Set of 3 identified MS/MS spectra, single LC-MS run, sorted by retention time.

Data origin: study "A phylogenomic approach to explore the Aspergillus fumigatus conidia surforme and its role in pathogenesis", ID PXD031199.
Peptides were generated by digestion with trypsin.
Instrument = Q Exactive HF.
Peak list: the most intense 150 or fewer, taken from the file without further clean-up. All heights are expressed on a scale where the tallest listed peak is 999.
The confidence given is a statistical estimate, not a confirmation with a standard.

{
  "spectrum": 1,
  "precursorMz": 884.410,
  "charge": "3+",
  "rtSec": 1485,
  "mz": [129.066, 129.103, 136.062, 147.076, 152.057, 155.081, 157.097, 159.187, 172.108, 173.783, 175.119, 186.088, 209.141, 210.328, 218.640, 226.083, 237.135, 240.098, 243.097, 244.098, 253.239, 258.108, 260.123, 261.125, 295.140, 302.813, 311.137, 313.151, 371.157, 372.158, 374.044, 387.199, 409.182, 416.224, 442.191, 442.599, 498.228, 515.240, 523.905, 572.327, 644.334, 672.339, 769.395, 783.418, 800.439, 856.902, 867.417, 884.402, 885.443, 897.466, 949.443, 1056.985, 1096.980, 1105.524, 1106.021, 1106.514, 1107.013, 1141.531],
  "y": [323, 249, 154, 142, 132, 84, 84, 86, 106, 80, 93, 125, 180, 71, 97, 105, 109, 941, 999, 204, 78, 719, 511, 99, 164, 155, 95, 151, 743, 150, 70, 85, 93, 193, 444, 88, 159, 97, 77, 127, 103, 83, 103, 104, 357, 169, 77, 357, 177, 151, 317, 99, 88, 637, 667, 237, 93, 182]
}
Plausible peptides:
* [Acetyl]-AEQAPSQGQGQGQGQGQGDVERGPSR 90%
Calculated monoisotopic mass: 2650.2080 Da; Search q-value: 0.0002; Precursor neutral mass: 2650.208 Da
Peak labels:
b2	243.10
int EQ-H2O	240.10
b3	371.16
int EQ	258.11
y22++ M+1	1106.02
y22++	1105.52
b4	442.19
p+++	884.40
y7	800.44
y19++	949.44
y22++ M+2	1106.51
b2 M+1	244.10
y4	416.22
y17++	856.90
int PSQ-H2O	295.14
int PSQGQ	498.23
int PSQ	313.15
y8-H2O	897.47
b3 M+1	372.16
y5	572.33
int QG	186.09
y7-NH3	783.42
y21++	1056.99
y1	175.12
y22++ M+3	1107.01
int GP	155.08

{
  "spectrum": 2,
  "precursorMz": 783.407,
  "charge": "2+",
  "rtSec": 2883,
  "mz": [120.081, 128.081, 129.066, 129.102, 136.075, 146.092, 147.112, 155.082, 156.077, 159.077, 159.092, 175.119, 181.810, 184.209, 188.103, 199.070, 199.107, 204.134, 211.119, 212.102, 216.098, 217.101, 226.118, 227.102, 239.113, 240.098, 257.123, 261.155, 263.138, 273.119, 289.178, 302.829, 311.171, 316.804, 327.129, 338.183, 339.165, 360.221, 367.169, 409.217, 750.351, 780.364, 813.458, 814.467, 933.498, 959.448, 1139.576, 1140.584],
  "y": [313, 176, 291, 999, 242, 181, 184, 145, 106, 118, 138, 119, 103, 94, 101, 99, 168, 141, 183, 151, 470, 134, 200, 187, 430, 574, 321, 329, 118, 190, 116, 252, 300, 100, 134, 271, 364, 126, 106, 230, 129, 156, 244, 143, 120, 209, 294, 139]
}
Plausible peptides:
* QQVAPGGDGPWLVGGK 90%
Calculated monoisotopic mass: 1564.7998 Da; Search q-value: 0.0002; Precursor neutral mass: 1564.799 Da
Peak labels:
y1-H2O	129.10
b2-NH3	240.10
b2-H2O	239.11
b3-NH3	339.17
y3	261.16
b2	257.12
y12	1139.58
b3-H2O	338.18
y8	813.46
b4-H2O	409.22
int APG	226.12
y1	147.11
int PGG	212.10
y8 M+1	814.47
y2	204.13
y12 M+1	1140.58
W immonium	159.09
int PGGD	327.13
y4	360.22

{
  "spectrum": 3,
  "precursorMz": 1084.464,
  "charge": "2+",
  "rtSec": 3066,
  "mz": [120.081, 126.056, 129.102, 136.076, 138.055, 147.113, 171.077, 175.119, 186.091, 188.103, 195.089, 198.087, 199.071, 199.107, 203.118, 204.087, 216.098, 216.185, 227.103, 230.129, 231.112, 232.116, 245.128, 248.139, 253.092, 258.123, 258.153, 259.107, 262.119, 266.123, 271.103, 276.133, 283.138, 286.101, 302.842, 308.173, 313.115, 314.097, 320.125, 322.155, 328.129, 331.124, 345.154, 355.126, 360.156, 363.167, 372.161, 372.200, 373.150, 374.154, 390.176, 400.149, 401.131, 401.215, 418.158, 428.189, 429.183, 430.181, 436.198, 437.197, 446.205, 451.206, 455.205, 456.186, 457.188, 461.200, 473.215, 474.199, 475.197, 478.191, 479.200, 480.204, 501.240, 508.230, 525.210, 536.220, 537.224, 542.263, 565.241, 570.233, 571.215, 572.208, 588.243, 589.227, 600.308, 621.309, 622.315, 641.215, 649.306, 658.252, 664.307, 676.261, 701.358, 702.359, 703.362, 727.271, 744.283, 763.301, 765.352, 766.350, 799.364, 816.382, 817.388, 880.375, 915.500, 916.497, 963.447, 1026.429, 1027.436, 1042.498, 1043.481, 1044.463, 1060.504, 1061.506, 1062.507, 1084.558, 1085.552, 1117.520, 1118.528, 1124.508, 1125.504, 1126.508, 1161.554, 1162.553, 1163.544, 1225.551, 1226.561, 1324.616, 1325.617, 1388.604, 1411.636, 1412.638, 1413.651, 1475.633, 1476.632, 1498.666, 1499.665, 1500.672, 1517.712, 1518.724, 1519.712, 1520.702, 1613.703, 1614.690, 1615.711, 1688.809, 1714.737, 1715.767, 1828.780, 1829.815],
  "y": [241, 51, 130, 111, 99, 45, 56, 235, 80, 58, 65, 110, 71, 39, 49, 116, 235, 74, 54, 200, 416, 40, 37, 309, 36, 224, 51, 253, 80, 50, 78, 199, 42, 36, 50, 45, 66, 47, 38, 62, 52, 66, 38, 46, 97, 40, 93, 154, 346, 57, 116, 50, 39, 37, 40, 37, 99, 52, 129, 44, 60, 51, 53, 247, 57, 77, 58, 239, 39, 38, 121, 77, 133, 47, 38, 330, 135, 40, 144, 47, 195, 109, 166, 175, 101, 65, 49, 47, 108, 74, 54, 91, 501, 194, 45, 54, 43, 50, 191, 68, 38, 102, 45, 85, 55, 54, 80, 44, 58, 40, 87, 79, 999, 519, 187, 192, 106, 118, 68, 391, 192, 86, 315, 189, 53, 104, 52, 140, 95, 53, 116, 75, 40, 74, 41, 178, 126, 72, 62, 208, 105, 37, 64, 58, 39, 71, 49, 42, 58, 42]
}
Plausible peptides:
* QFNTDSSYTPFDTVENM[Oxidation]R 99%
Calculated monoisotopic mass: 2166.9164 Da; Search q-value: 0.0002; Precursor neutral mass: 2166.913 Da
Peak labels:
y9-CH4SO	1060.50
y9-CH4SO M+1	1061.51
y6-CH4SO	701.36
y9	1124.51
b3-NH3	373.15
y10-CH4SO	1161.55
a2	248.14
b2-NH3	259.11
F immonium	120.08
b4-NH3	474.20
y1	175.12
b2-H2O	258.12
b2	276.13
y6-CH4SO M+1	702.36
y9 M+1	1125.50
y6	765.35
y10-CH4SO M+1	1162.55
y9-CH4SO M+2	1062.51
b5-NH3	589.23
b5-H2O	588.24
y3-CH4SO	372.20
y4	565.24
y11-CH4SO	1324.62
y4-CH4SO	501.24
y3	436.20
y12-CH4SO	1411.64
b3	390.18
Y immonium	136.08
y10	1225.55
y7-CH4SO	816.38
y5-CH4SO	600.31
int PFD	360.16
y11-CH4SO M+1	1325.62
b3-H2O	372.16
b6-NH3	676.26
y9 M+2	1126.51
y7	880.38
y8-CH4SO	963.45
int TPFD	461.20
y12-CH4SO M+1	1412.64
y12	1475.63
y6 M+1	766.35
int NTD	331.12
int NTD-H2O	313.12
y14-CH4SO	1613.70
y2	322.16
y8	1027.44
b16-H2O	1828.78
b4-H2O	473.22
b3-NH3 M+1	374.15
y5	664.31
y11	1388.60
y10 M+1	1226.56
b7-NH3	763.30
b15-H2O	1714.74
y6-CH4SO M+2	703.36
y7-CH4SO M+1	817.39
y3 M+1	437.20
b9-H2O	1026.43
y12 M+1	1476.63
y12-CH4SO M+2	1413.65
int FNT	363.17
int NTDS	418.16
int FNT-H2O	345.15
int FNTD	478.19